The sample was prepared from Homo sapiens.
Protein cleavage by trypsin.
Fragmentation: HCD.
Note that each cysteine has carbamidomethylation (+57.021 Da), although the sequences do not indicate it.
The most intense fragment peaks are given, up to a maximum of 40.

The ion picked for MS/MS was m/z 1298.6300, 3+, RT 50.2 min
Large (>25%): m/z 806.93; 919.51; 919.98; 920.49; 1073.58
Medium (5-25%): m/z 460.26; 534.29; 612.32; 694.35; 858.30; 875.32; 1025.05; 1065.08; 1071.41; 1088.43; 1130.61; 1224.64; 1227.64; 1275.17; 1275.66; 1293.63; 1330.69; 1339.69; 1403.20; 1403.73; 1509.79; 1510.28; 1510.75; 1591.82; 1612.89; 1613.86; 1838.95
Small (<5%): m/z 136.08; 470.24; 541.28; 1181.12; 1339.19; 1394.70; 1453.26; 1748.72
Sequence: GDDYFNYNVQQ(+0.98)TSTNPPLPEPGYFTKPPIAAHASR
P(correct): 40%
Alternative assignments: GDDYFNYNVQQTSTNPPLPEPGYFTKPPIAAHASR picked at isotope +1 (confidence 30%); GDDYFNYNVQ(+0.98)QTSTNPPLPEPGYFTKPPIAAHASR (confidence 10%); GDDYFNYNVQQTSTN(+0.98)PPLPEPGYFTKPPIAAHASR (confidence 5%)
From protein: E3 SUMO-protein ligase RanBP2 (RANBP2, P49792)
Measured neutral mass: 3892.868 Da
Fragment matches for the first candidate: 136.08 Y immonium; 460.26 y(9) 2+; 470.24 y(4); 534.29 internal PPLPE; 541.28 y(5); 612.32 y(6); 806.93 y(15) 2+; 858.30 b(7)-NH3; 875.32 b(7); 919.51 y(9); 919.98 y(17) 2+; 1025.05 y(19) 2+; 1065.08 y(20)-NH3 2+; 1071.41 b(9)-NH3; 1073.58 y(20) 2+; 1088.43 b(9); 1130.61 y(21) 2+; 1181.12 y(22) 2+; 1224.64 y(23) 2+; 1275.17 y(24) 2+; 1275.66 y(24) 2+ M+1; 1330.69 y(25)-H2O 2+; 1339.69 y(25) 2+; 1394.70 y(26)-H2O 2+; 1403.73 y(26) 2+; 1453.26 y(27) 2+; 1510.28 y(28) 2+; 1591.82 y(29) 2+; 1612.89 y(15); 1748.72 b(15); 1838.95 y(17)